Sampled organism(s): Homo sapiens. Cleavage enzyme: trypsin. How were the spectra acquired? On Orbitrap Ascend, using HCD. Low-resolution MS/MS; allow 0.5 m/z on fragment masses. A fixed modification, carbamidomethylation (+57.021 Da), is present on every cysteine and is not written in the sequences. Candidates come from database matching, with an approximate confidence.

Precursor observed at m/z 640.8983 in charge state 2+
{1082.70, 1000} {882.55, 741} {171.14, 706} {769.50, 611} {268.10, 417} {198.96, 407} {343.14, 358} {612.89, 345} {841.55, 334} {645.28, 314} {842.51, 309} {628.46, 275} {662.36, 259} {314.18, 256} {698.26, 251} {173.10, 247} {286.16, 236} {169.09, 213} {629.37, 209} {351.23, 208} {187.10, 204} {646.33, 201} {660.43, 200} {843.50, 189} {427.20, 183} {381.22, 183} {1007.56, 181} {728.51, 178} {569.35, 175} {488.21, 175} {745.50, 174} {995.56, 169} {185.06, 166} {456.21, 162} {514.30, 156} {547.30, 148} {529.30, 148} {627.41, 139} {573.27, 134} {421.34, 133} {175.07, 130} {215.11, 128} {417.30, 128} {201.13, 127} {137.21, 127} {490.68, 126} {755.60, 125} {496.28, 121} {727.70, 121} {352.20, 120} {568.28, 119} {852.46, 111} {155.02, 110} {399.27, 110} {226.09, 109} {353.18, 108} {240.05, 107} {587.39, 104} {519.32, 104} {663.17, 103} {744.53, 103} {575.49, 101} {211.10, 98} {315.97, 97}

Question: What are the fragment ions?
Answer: y1 +K(+8) = 155.02, y3 +ST = 343.14, y4 +L = 456.21, y5 +L = 569.35, y6 +E = 698.26, y7 +A = 769.50, y8 +I = 882.55, y9 +I = 995.56, y10 +S = 1082.70, b2 +VV = 198.96, b3 +S = 286.16, b4 +I = 399.27, b3-H2O = 268.10, b4-H2O = 381.22, b10-H2O = 1007.56, a2 = 171.14

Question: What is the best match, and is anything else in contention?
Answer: VVSIIAELLSTK(+8)
Posterior probability: 99%

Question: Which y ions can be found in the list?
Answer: y1, y3, y4, y5, y6, y7, y8, y9 and y10.

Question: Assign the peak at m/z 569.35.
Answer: At m/z 569.35: y5, corresponding to the last 5 residues (LLSTK), charge 1+.

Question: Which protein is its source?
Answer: Unconventional myosin-Id (MYO1D, O94832), residues 296 to 307.